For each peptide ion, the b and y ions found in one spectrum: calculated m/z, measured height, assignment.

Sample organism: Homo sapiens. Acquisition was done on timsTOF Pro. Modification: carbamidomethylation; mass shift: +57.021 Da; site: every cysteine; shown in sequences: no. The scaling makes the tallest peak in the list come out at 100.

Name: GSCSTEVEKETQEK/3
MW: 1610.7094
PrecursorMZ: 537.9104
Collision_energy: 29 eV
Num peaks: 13
305.091 65 b3
381.703 54 y6²⁺
404.214 45 y3
495.759 6 y8²⁺
505.262 38 y4
610.804 100 y10²⁺
634.304 55 y5
654.320 11 y11²⁺
734.335 44 y12²⁺
762.399 32 y6
891.442 23 y7
990.510 32 y8
1220.600 23 y10

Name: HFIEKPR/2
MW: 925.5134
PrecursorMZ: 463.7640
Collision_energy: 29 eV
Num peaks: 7
272.172 81 y2
285.135 87 b2
400.267 30 y3
529.309 45 y4
642.393 100 y5
655.356 13 b5
789.462 73 y6

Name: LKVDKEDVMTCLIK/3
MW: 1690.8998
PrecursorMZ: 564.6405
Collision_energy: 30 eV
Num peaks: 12
414.727 59 b7²⁺
533.312 44 y4
584.377 40 b5
634.359 58 y5
676.333 39 y11²⁺
725.868 99 y12²⁺
765.400 42 y6
789.915 100 y13²⁺
864.468 46 y7
927.515 56 b8
979.495 63 y8
1108.538 47 y9

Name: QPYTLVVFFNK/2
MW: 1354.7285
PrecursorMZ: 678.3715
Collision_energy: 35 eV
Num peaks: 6
408.224 67 y3
654.361 65 y5
753.429 52 y6
866.513 53 y7
967.561 60 y8
1130.625 100 y9

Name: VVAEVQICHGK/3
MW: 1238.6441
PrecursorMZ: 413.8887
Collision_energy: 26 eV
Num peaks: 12
204.134 87 y2
270.181 35 b3
341.193 100 y3
421.221 46 y7²⁺
498.292 34 b5
501.224 91 y4
521.261 68 y9²⁺
614.308 57 y5
742.366 87 y6
841.435 43 y7
970.477 47 y8
1041.515 51 y9